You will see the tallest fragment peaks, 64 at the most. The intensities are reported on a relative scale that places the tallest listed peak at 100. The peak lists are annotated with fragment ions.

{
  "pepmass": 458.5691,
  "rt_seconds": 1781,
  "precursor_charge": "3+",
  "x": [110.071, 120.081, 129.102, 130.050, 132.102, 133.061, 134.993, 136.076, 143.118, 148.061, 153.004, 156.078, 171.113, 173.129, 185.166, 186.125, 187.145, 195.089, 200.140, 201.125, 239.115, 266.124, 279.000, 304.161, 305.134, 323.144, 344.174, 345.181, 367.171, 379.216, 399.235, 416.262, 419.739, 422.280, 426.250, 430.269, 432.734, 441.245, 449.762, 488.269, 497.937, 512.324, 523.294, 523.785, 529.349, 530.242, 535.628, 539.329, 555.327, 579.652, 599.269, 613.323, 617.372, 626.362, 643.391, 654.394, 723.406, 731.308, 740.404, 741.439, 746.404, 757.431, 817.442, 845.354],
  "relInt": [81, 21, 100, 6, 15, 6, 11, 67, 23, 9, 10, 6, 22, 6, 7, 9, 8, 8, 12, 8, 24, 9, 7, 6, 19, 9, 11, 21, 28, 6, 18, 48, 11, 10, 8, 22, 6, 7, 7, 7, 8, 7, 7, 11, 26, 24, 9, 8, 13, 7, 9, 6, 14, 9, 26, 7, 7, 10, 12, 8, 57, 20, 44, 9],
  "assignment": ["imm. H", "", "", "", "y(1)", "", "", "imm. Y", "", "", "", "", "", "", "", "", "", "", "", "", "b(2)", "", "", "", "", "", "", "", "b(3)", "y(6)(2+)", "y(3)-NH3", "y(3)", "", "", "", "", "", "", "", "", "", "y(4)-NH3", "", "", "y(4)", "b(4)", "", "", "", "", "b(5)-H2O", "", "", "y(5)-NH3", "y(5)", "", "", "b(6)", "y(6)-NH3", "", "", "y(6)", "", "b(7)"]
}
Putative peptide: HTQYSNNIRQL (almost certain, 99%)
PTMs: none | Calculated mass: 1372.6848 Da | Share of listed intensity explained: 41% | Bond coverage: 8 of 10 | Source protein: Ubiquitin-like modifier-activating enzyme 1 (UBA1, P22314) | Protein positions: 715-725 | Observed mass: 1372.685 Da

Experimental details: The study covers Escherichia coli and Homo sapiens. Conditions of this sample: strain: A549; material: cells. Protease: none. Spectra from Orbitrap Exploris 480, fragmentation method HCD.